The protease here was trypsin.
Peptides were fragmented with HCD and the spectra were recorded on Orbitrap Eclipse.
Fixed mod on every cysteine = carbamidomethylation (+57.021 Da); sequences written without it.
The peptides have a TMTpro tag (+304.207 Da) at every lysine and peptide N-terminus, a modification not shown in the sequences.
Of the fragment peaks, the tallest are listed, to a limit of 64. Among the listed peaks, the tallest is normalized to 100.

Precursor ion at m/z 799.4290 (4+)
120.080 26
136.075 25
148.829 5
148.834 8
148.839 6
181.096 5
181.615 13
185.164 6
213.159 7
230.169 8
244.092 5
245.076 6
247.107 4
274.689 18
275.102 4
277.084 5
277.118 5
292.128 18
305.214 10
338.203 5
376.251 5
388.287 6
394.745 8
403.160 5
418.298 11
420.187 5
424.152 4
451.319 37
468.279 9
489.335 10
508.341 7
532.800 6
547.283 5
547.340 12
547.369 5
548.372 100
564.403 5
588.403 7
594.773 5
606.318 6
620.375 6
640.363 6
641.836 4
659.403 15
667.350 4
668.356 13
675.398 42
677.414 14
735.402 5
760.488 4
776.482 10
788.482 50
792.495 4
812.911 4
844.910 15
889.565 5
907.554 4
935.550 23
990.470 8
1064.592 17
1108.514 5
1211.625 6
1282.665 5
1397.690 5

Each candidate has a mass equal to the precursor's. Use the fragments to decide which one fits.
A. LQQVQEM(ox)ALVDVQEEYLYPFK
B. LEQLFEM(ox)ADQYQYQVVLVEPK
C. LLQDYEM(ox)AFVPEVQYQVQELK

B
The b and y ions that match come to 3 for A, 15 for B and 3 for C.

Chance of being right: 99%
Peak assignments: 451.319 -> y1, 548.372 -> y2, 274.689 -> y2^2, 677.414 -> y3, 776.482 -> y4, 889.565 -> y5, 418.298 -> b1, 547.340 -> b2, 675.398 -> b3, 788.482 -> b4, 935.550 -> b5, 1064.592 -> b6, 1211.625 -> b7, 1282.665 -> b8, 1397.690 -> b9, 659.403 -> y3-18, 760.488 -> a4, 907.554 -> a5, 185.164 -> VL-28 internal, 213.159 -> VL internal, 244.092 -> DQ internal, 277.084 -> EM(ox) internal, 277.118 -> FE internal, 292.128 -> QY internal, 420.187 -> QYQ internal, 424.152 -> FEM(ox) internal, 120.080 -> imm F, 136.075 -> imm Y, 305.214 -> tag ion